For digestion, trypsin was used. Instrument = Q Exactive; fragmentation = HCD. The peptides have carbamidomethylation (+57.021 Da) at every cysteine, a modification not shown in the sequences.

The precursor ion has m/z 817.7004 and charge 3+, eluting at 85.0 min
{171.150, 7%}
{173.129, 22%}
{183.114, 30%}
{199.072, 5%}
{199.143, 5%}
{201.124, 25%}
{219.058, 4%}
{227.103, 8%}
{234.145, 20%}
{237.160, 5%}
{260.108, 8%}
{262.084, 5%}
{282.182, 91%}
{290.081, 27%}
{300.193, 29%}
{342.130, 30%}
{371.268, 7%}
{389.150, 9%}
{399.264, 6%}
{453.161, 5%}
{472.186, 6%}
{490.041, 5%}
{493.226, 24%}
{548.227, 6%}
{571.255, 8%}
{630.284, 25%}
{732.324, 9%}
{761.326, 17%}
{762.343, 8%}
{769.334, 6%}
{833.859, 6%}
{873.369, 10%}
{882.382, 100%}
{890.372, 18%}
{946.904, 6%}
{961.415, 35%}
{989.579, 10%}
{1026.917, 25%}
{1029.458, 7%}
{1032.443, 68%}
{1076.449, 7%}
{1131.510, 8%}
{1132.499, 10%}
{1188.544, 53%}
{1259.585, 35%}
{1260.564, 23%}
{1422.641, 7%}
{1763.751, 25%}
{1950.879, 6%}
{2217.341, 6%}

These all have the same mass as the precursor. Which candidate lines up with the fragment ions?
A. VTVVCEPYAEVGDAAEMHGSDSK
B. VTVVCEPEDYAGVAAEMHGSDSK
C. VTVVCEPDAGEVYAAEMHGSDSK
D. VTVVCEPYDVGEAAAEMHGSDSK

B, sequence VTVVCEPEDYAGVAAEMHGSDSK. Matches among the b and y ions: 16 for A, 22 for B, 16 for C and 16 for D.

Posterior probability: 0.99
Interpreted peaks:
  234.145 y2
  493.226 y5
  630.284 y6
  761.326 y7
  890.372 y8
  961.415 y9
  1032.443 y10
  1131.510 y11
  1188.544 y12
  1259.585 y13
  1422.641 y14
  769.334 y15++
  833.859 y16++
  1763.751 y17
  882.382 y17++
  946.904 y18++
  1026.917 y19++
  1076.449 y20++
  201.124 b2
  300.193 b3
  399.264 b4
  1029.458 b9
  873.369 y17-H2O++
  183.114 b2-H2O
  282.182 b3-H2O
  173.129 a2
  371.268 a4
  171.150 int(VV-CO)
  199.143 int(VV)
  227.103 int(EP)
  260.108 int(VC)
  262.084 int(CE-CO)
  290.081 int(CE)
  342.130 int(PED)
  389.150 int(VCE)